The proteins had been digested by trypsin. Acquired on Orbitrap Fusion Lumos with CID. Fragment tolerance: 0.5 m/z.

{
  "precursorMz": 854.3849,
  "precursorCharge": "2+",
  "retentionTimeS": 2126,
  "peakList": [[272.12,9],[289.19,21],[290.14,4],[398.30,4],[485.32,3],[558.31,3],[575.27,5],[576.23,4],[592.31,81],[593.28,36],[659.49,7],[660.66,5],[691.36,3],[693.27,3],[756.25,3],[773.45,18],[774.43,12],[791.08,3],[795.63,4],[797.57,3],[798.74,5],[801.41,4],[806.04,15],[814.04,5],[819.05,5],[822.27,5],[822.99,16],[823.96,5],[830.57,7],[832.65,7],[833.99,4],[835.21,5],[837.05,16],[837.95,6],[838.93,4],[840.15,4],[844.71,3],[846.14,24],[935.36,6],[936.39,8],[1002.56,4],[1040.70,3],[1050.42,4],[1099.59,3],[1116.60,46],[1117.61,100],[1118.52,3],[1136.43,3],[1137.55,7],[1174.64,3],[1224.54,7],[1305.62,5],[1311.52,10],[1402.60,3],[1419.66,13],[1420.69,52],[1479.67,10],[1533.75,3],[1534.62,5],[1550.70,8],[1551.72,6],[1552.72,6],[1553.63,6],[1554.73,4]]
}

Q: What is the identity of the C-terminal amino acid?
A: R (arginine).

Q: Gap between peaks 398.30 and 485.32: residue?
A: That is a gap of 87.02, so it matches serine (S) (residue mass 87.03).

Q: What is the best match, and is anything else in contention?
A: [TMT6plex]-PASSSNPMDGMDNR 99%

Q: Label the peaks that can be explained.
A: y2-NH3 at 272.12; y2 at 289.19; b2 at 398.30; b3 at 485.32; y5-NH3 at 575.27; y5 at 592.31; y5 isotope at 593.28; b5 at 659.49; y13++ at 691.36; b6 at 773.45; precursor-NH3++ at 846.14; y8 at 935.36; b9-NH3 at 1099.59; b9 at 1116.60; y10 at 1136.43; b12-NH3 at 1402.60; b12 at 1419.66; b13 at 1533.75

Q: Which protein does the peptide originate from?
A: F-box only protein 42 (FBXO42, Q6P3S6), residues 508 to 521.

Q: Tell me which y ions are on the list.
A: y2, y5, y8, y10 and y13.

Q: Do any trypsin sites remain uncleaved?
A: It has none.